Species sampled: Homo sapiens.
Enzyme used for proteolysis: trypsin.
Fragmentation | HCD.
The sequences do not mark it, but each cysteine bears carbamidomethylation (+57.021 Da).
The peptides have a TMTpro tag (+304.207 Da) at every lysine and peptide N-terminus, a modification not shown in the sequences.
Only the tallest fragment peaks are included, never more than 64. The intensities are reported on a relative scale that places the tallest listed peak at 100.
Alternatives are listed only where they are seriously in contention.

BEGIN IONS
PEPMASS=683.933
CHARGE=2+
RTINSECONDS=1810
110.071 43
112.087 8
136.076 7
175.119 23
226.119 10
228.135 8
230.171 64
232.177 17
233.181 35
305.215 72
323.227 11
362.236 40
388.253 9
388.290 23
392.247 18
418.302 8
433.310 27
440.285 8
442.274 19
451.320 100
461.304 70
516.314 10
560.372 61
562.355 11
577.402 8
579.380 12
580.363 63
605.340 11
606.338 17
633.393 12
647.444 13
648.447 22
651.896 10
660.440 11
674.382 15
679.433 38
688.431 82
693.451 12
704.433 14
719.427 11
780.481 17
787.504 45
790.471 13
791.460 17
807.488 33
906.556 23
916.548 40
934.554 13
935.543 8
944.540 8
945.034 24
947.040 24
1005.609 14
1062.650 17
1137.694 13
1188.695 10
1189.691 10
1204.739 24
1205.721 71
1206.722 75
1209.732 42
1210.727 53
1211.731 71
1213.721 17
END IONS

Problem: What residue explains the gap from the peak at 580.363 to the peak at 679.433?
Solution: The spacing of 99.070 matches valine (V), whose residue mass is 99.068.

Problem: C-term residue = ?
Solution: Lysine (K)

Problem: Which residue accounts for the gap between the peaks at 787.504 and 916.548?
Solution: The spacing of 129.044 matches glutamate (E), whose residue mass is 129.043.

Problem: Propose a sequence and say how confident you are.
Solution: GVVQVEK
Estimated confidence: 99%

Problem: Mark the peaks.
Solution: y1 = 451.32, y2 = 580.36, y3 = 679.43, y4 = 807.49, y5 = 906.56, b1 = 362.24, b2 = 461.30, b3 = 560.37, b4 = 688.43, b5 = 787.50, b6 = 916.55, y2-H2O = 562.36, a2 = 433.31, a4 = 660.44, intact tag = 305.22

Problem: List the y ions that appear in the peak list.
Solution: y1, y2, y3, y4 and y5.

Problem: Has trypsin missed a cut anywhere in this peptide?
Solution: There are none.